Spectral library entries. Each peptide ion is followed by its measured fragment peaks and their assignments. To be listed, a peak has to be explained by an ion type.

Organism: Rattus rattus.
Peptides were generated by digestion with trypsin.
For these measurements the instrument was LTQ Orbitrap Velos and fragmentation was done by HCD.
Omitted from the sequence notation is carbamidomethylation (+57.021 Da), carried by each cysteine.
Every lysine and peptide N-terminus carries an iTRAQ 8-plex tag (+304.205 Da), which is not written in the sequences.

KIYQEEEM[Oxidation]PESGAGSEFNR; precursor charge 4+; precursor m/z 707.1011
924.4171 : 100 <y9>
764.9240 : 92 <b7^2+>
700.4018 : 78 <b6^2+>
369.2571 : 73 <b1^2+>
425.7987 : 67 <b2^2+>
635.8810 : 61 <b5^2+>
709.3264 : 57 <y6>
571.3602 : 49 <b4^2+>
837.3857 : 47 <y8>
227.1024 : 45 <int(PE)>
199.1077 : 42 <int(PE-CO)>
507.3298 : 41 <b3^2+>
436.2296 : 24 <y3>
1150.5093 : 22 <y11>
175.1188 : 21 <y1>
780.3638 : 20 <y7>
102.0550 : 15 <imm. E>
737.5084 : 14 <b1>
314.1342 : 14 <int(PES)>
652.3048 : 13 <y5>
1053.4586 : 12 <y10>
756.4125 : 11 <b7-NH3^2+>
277.0853 : 11 <int(EM[Oxidation])>
Certainty: 99%

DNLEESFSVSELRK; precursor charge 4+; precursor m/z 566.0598
534.2773 : 100 <b2>
647.3608 : 38 <b3>
561.8390 : 38 <y7^2+>
420.2347 : 33 <b1>
102.0546 : 27 <imm. E>
678.8895 : 22 <y9^2+>
776.4035 : 21 <b4>
743.4102 : 21 <y10^2+>
635.3746 : 16 <y8^2+>
619.3657 : 15 <a3>
468.7885 : 14 <y5^2+>
518.3234 : 13 <y6^2+>
451.3147 : 11 <y1>
360.7528 : 10 <y3^2+>
936.5691 : 8 <y5>
974.4582 : 8 <b6-H2O>
506.2826 : 8 <a2>
905.4415 : 7 <b5>
807.9308 : 7 <y11^2+>
734.4050 : 6 <y10-H2O^2+>
305.2090 : 6 <intact tag>
259.0909 : 5 <int(EE)>
1122.6713 : 5 <y7>
517.2505 : 4 <b2-NH3>
798.9284 : 4 <y11-H2O^2+>
Certainty: 99%

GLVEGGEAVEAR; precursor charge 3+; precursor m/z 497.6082
362.2311 : 100 <b1>
475.3149 : 92 <b2>
246.1558 : 51 <y2>
447.3203 : 51 <a2>
175.1190 : 39 <y1>
102.0549 : 34 <imm. E>
545.3041 : 32 <y5>
574.3845 : 29 <b3>
187.0715 : 22 <int(EG)>
788.3870 : 21 <y8>
474.2680 : 21 <y4>
375.1990 : 20 <y3>
158.0922 : 17 <y1-NH3>
258.1085 : 12 <int(GEA)>
546.3863 : 10 <a3>
201.0862 : 10 <int(EA)>
229.1325 : 10 <y2-NH3>
731.3699 : 9 <y7>
201.1234 : 9 <int(VE-CO)>
315.1326 : 8 <int(GGEA)>
169.0612 : 8 <int(EG-H2O)>
244.0934 : 7 <int(EGG)>
917.4301 : 7 <y9>
229.1142 : 7 <int(VE)>
674.3516 : 6 <y6>
159.0762 : 6 <int(EG-CO)>
946.5188 : 6 <b7>
Certainty: 99%

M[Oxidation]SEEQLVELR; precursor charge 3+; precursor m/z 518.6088
288.2031 : 100 <y2>
452.2449 : 67 <b1>
175.1190 : 62 <y1>
516.3141 : 58 <y4>
629.3982 : 41 <y5>
417.2457 : 33 <y3>
102.0550 : 33 <imm. E>
158.0924 : 26 <y1-NH3>
271.1766 : 24 <y2-NH3>
925.4222 : 23 <b5>
229.1184 : 20 <int(VE)>
305.2101 : 19 <intact tag>
668.3197 : 17 <b3>
539.2770 : 17 <b2>
240.0980 : 17 <int(EQ-H2O)>
604.3215 : 16 <b3-CH4SO>
217.0818 : 16 <int(SE)>
757.4570 : 16 <y6>
101.0710 : 15 <imm. Q>
740.4315 : 15 <y6-NH3>
797.3609 : 14 <b4>
521.2662 : 14 <b2-H2O>
733.3640 : 13 <b4-CH4SO>
199.0714 : 11 <int(SE-H2O)>
886.5008 : 11 <y7>
861.4240 : 11 <b5-CH4SO>
258.1085 : 10 <int(EQ)>
189.0870 : 10 <int(SE-CO)>
Certainty: 99%

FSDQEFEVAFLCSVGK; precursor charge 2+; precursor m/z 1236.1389
654.3371 : 100 <b3>
452.2771 : 90 <b1>
911.4378 : 58 <b5>
508.3363 : 45 <y2>
424.2831 : 42 <a1>
782.3964 : 35 <b4>
305.2095 : 26 <intact tag>
451.3151 : 22 <y1>
539.3113 : 20 <b2>
1187.5546 : 19 <b7>
1058.4988 : 13 <b6>
133.0435 : 12 <imm. C(cam)>
521.2995 : 12 <b2-H2O>
883.4415 : 12 <a5>
Certainty: 99%

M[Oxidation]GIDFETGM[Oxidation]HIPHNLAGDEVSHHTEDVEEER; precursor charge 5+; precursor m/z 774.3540
110.0711 : 100 <imm. H>
737.3744 : 75 <b4>
1151.0090 : 72 <y20^2+ isotope>
452.2447 : 71 <b1>
1006.4318 : 70 <y8>
509.2647 : 58 <b2>
1143.4941 : 46 <y9>
1150.5103 : 46 <y20^2+>
304.1606 : 42 <y2>
673.3784 : 39 <b4-CH4SO>
661.3110 : 39 <y5>
905.3827 : 32 <y7>
919.8859 : 30 <y16^2+>
175.1191 : 30 <y1>
1141.9983 : 29 <y20-NH3^2+>
572.2475 : 26 <y9^2+>
622.3497 : 23 <b3>
563.2393 : 20 <y9-H2O^2+>
1033.4517 : 19 <y18^2+>
305.2077 : 17 <intact tag>
776.3375 : 17 <y6>
684.2905 : 17 <y11^2+>
640.7783 : 17 <y10^2+>
445.2699 : 16 <b2-CH4SO>
102.0546 : 16 <imm. E>
639.6336 : 16 <b14^3+>
433.2036 : 15 <y3>
Certainty: 99%